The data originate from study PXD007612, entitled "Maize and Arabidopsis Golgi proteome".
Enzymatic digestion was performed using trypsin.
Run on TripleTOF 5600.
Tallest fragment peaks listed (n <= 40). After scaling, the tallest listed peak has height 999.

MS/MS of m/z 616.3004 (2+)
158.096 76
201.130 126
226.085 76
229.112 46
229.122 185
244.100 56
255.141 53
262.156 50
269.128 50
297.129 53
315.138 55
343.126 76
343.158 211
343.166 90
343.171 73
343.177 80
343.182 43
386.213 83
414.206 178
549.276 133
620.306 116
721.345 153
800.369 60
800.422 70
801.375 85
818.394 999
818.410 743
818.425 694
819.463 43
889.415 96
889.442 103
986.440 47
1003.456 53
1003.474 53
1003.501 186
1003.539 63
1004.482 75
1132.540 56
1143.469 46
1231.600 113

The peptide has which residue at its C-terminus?
R (arginine).

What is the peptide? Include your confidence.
{"VENAPTASEASR": 0.99}

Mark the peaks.
262.156 y2, 549.276 y5, 620.306 y6, 721.345 y7, 818.394 y8, 889.442 y9, 1003.474 y10, 1132.540 y11, 229.122 b2, 343.158 b3, 414.206 b4, 158.096 y1-NH3, 800.369 y8-H2O, 801.375 y8-NH3, 986.440 y10-NH3, 201.130 a2, 386.213 a4, 1231.600 prec, 226.085 EN-H2O internal, 244.100 EN internal, 315.138 ENA internal